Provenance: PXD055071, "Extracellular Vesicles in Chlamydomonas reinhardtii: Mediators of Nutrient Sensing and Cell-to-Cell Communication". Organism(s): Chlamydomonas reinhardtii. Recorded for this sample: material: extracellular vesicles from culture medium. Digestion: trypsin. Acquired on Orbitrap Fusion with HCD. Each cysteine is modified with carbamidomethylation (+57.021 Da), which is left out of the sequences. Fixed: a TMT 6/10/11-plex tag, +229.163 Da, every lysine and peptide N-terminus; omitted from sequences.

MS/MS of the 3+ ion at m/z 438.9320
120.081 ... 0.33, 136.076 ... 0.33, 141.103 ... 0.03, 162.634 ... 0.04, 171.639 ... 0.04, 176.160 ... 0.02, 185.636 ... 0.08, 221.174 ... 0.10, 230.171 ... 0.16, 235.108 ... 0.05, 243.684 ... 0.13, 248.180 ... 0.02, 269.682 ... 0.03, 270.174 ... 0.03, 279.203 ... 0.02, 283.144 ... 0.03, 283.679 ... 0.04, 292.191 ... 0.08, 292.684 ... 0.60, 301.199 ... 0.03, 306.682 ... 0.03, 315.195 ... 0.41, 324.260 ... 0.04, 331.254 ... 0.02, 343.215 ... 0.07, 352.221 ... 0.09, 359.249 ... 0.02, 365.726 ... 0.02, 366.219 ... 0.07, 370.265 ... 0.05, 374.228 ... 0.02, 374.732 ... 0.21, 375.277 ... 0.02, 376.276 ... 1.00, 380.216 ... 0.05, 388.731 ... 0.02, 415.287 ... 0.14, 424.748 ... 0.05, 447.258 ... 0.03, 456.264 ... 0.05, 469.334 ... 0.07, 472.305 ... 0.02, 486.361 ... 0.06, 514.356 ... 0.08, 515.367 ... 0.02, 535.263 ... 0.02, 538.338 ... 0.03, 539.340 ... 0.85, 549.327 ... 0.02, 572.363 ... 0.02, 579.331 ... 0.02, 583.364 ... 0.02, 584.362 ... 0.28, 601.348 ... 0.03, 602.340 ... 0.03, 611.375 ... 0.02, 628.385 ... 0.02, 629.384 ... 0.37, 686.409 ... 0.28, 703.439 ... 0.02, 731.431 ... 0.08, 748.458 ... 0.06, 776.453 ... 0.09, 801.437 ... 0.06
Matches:
- ALQSFYK: favoured, 75%
Assigned peaks: {"376.276": "y1", "539.340": "y2", "629.384": "b4", "136.076": "imm Y", "120.081": "imm F", "686.409": "y3", "230.171": "whole tag", "776.453": "b5", "514.356": "a3", "748.458": "a5", "235.108": "internal-SF", "270.174": "y2(2+)", "611.375": "b4-H2O", "359.249": "y1-NH3"}